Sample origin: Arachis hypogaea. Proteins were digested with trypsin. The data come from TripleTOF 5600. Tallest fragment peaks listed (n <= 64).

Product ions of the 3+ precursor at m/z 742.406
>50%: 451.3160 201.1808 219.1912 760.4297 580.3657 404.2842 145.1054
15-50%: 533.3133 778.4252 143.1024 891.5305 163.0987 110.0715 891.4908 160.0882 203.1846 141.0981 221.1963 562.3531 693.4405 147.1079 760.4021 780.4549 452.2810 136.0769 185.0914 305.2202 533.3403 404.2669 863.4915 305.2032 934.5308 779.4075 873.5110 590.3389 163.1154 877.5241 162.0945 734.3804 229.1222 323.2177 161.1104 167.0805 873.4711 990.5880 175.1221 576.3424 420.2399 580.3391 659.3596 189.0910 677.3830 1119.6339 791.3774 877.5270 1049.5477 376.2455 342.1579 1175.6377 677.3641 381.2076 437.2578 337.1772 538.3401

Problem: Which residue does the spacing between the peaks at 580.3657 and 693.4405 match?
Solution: Spacing 113.0748 -> leucine or isoleucine (L/I), residue mass 113.0841.

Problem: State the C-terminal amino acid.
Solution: Residue: lysine (K).

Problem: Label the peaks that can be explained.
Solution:
404.28,b1
451.32,y1
533.31,b2
562.35,a3
580.37,y2
590.34,b3
659.36,b4-H2O
677.38,b4
693.44,y3
760.40,b5-H2O
778.43,b5
873.51,b6-H2O
877.53,y5
990.59,b7
1119.63,b8

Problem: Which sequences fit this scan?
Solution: {"[iTRAQ8plex]-VEGSTLVEGDGPSLEK[iTRAQ8plex]": "99%"}

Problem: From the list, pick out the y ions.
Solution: y1, y2, y3 and y5.

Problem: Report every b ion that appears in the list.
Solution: b1, b2, b3, b4, b5, b7 and b8.

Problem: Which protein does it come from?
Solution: SAP domain-containing protein (Ahy_B03g063458, A0A444ZXE2), residues 411 to 426.